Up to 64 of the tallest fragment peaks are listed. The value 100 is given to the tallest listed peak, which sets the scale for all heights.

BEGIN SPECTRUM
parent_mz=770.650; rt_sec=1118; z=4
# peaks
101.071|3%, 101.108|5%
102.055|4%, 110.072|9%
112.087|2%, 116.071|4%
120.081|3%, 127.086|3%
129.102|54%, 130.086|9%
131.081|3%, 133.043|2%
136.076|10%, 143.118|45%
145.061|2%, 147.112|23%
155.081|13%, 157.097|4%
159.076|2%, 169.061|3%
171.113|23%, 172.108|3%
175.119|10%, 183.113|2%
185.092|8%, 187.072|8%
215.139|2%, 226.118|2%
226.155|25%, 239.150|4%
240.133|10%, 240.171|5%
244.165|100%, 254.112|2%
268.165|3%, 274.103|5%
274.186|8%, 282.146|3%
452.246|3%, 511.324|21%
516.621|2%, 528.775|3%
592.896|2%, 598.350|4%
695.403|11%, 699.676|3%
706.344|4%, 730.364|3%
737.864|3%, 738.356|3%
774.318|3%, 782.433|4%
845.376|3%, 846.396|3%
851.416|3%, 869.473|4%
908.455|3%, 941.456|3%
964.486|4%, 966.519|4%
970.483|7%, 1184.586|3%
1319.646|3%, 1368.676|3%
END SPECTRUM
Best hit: VASGEQKEDQSEDKKRPSLPSSPSPGLPK selected as M+1, probability 0.90
PTMs: none
Calculated monoisotopic mass: 3077.5629 Da
Matched intensity: 77%
Cleavages seen: 10 of 28
From protein: Transforming growth factor beta-1-induced transcript 1 protein (TGFB1I1, O43294)
Identified fragments:
147.112 → y1
244.165 → y2
511.324 → y5
598.350 → y6
695.403 → y7
782.433 → y8
869.473 → y9
966.519 → y10
171.113 → b2
908.455 → b16^2
129.102 → y1-H2O
130.086 → y1-NH3
226.155 → y2-H2O
240.133 → b3-H2O
143.118 → a2
127.086 → internal PG-CO
131.081 → internal AS-CO
145.061 → internal SG
155.081 → internal PG
157.097 → internal PS-CO
159.076 → internal AS
169.061 → internal GE-H2O
185.092 → internal PS
187.072 → internal GE
268.165 → internal PGL
274.103 → internal SGE
282.146 → internal PSP
452.246 → internal PSPGL
101.071 → imm. Q
101.108 → imm. K
102.055 → imm. E
112.087 → imm. R-NH3

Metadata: Organism: Homo sapiens. Experimental condition: strain: HUVEC (primary human umbilical vein endothelial cells); material: endothelial cells; treatment: interleukin 1-beta; extract: cytoplasmic fraction; method: Q Exactive, data-dependent acquisition, label-free. Proteolytic enzyme: trypsin. Fragmentation = HCD.